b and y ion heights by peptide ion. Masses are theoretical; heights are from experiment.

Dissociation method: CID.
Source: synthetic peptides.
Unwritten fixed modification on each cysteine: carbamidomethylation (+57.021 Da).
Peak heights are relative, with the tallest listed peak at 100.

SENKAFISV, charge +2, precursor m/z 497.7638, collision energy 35
790.409   100 b_7
205.118   49 y_2
439.224   33 b_8^2
778.446   29 y_7
677.325   22 b_6
877.441   18 b_8
318.202   12 y_3
217.082   11 b_2
465.271   10 y_4
459.220   8 b_4
530.257   8 b_5
536.308   4 y_5
395.708   4 b_7^2
664.403   3 y_6
454.248   2 y_8^2
331.125   1 b_3
339.166   1 b_6^2
230.114   1 b_4^2

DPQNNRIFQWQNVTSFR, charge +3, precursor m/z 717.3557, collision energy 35
820.900   100 b_13^2
510.267   91 y_4
723.378   71 y_6
650.315   69 b_10^2
557.275   61 b_9^2
851.437   56 y_7
609.336   49 y_5
1037.516   48 y_8
905.461   47 y_14^2
771.366   45 b_12^2
838.417   39 b_7
1113.544   36 b_9
871.424   34 b_14^2
848.439   32 y_13^2
409.219   29 y_3
493.246   27 b_8^2
656.825   27 y_10^2
519.262   27 y_8^2
985.485   27 b_8
969.490   24 y_15^2
791.418   17 y_12^2
725.333   15 b_6
583.291   14 y_9^2
1165.575   13 y_9
988.474   12 b_16^2
1299.623   10 b_10
426.222   8 y_7^2
322.187   8 y_2
455.188   6 b_4
419.712   6 b_7^2
363.170   6 b_6^2
569.231   5 b_5
914.940   5 b_15^2
341.146   4 b_3
1312.643   3 y_10
305.171   2 y_5^2
1427.682   2 b_11
362.193   1 y_6^2
213.087   1 b_2
1425.727   1 y_11
713.367   1 y_11^2
205.113   1 y_3^2

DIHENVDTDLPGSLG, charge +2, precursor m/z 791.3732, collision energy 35
1152.517   100 b_10
753.857   69 b_14^2
430.230   67 y_5
697.315   37 b_13^2
653.799   14 b_12^2
759.388   10 y_8
1039.433   9 b_9
708.331   7 b_6
543.314   7 y_6
1306.591   7 b_12
874.415   5 y_9
1393.623   5 b_13
412.183   4 b_7^2
924.406   4 b_8
823.358   3 b_7
658.341   3 y_7
677.318   3 y_13^2
276.155   2 y_3
609.263   2 b_5
625.288   1 b_11^2
576.762   1 b_10^2
973.484   1 y_10
495.220   1 b_4
520.220   1 b_9^2
1249.570   1 b_11
1087.527   1 y_11
333.177   1 y_4
1353.628   1 y_13
366.177   1 b_3
1216.569   1 y_12
229.118   1 b_2

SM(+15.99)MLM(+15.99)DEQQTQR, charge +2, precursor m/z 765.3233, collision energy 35
1051.447   100 y_8
904.412   85 y_7
660.342   58 y_5
532.284   55 y_4
404.225   54 y_3
1164.531   51 y_9
1295.572   48 y_10
648.290   47 y_10^2
1126.421   39 b_9
789.385   38 y_6
366.115   35 b_3
998.363   28 b_8
626.235   25 b_5
741.262   22 b_6
870.304   21 b_7
479.199   21 b_4
1355.528   20 b_11
303.178   18 y_2
1227.469   14 b_10
235.075   11 b_2
721.807   10 y_11^2
526.227   6 y_8^2
582.769   5 y_9^2

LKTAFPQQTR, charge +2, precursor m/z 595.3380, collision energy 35
948.490   100 y_8
629.337   98 y_5
561.340   43 b_5
776.405   43 y_6
847.442   32 y_7
538.796   27 y_9^2
242.186   26 b_2
508.282   11 b_9^2
414.271   10 b_4
1015.557   8 b_9
532.284   7 y_4
343.234   7 b_3
276.167   6 y_2
914.509   6 b_8
281.173   4 b_5^2
786.451   4 b_7
474.749   3 y_8^2
404.225   3 y_3
315.172   3 y_5^2
658.392   3 b_6
424.225   3 y_7^2
175.119   2 y_1
1076.585   1 y_9

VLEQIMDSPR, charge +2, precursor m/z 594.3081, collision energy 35
605.271   100 y_5
975.456   63 y_8
359.204   53 y_3
474.231   50 y_4
583.345   48 b_5
846.414   43 y_7
718.355   37 y_6
488.232   32 y_8^2
829.412   31 b_7
470.261   22 b_4
272.172   21 y_2
714.385   20 b_6
213.160   16 b_2
916.444   13 b_8
342.202   12 b_3
544.774   11 y_9^2
423.711   5 y_7^2
1088.541   2 y_9
175.119   2 y_1
1013.497   1 b_9
303.139   1 y_5^2

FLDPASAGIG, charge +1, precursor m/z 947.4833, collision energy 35
872.451   100 b_9
702.346   29 b_7
759.367   19 b_8
572.304   16 y_7
631.309   7 b_6
687.331   4 y_8
544.277   4 b_5
376.187   1 b_3
473.239   1 b_4
404.214   1 y_5
317.182   1 y_4

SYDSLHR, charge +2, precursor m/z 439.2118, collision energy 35
627.321   100 y_5
512.294   33 y_4
314.164   19 y_5^2
366.130   18 b_3
251.103   18 b_2
312.178   17 y_2
395.696   17 y_6^2
425.262   11 y_3
703.305   10 b_6
175.119   10 y_1
453.162   3 b_4
256.651   2 y_4^2
566.246   2 b_5
790.384   1 y_6
352.156   1 b_6^2

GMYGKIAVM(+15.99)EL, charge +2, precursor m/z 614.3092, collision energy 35
820.439   100 b_8
408.180   77 y_3
520.278   75 y_9^2
721.370   62 b_7
548.762   61 b_10^2
507.248   49 y_4
967.474   46 b_9
876.486   24 y_8
650.333   23 b_6
578.285   21 y_5
1039.549   18 y_9
691.370   12 y_6
409.154   12 b_4
537.249   11 b_5
1096.517   10 b_10
484.241   9 b_9^2
261.145   7 y_2
352.133   7 b_3
819.464   5 y_7
585.799   4 y_10^2
189.069   2 b_2
410.236   1 y_7^2
269.128   1 b_5^2
1170.590   1 y_10
361.189   1 b_7^2

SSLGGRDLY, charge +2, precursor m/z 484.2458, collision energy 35
397.214   100 y_7^2
680.336   92 y_6
786.410   54 b_8
793.420   27 y_7
182.081   22 y_1
623.315   22 y_5
393.709   9 b_8^2
175.071   7 b_2
345.177   6 b_4
673.326   5 b_7
440.730   5 y_8^2
288.155   5 b_3
558.299   3 b_6
295.165   3 y_2
566.293   2 y_4
410.192   1 y_3
402.198   1 b_5
880.452   1 y_8
337.167   1 b_7^2
340.672   1 y_6^2
312.161   1 y_5^2